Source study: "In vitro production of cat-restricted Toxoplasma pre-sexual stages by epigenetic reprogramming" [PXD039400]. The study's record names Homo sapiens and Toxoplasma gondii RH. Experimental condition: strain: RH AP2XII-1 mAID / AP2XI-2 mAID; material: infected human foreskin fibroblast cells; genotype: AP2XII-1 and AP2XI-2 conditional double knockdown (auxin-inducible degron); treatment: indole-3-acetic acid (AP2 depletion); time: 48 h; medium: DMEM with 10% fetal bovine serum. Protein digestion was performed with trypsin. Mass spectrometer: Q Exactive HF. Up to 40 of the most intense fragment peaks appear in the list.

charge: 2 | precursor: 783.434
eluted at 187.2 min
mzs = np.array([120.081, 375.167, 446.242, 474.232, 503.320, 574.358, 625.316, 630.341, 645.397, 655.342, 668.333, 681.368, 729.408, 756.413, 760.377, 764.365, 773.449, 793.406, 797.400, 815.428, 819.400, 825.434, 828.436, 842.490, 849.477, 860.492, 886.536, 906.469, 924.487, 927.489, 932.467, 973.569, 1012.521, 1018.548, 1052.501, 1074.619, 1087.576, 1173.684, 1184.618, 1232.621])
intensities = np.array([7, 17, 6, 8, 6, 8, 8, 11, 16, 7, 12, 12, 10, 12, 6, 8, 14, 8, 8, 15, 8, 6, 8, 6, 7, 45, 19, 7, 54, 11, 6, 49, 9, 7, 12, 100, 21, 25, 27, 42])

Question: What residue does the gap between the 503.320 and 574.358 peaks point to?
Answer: The gap comes to 71.038. The residue that fits is alanine (A), residue mass 71.037.

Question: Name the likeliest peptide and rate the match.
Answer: SGFTVTSLQAATAALK 99%

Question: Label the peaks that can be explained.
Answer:
1074.619: y11
973.569: y10
1173.684: y12
886.536: y9
375.167: b4-18
645.397: y7
773.449: y8
474.232: b5-18
793.406: b8
574.358: y6
120.081: imm(F)
503.320: y5

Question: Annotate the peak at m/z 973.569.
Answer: At m/z 973.569 the ion is y10, which denotes the last 10 residues (SLQAATAALK), charge 1+.

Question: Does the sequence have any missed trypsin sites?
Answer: Zero missed sites.

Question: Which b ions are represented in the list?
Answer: b8.

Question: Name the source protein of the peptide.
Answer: DEAD/DEAH box RNA helicase family protein (BN1205_070640, B9QLU2, Toxoplasma gondii), residues 455 to 470.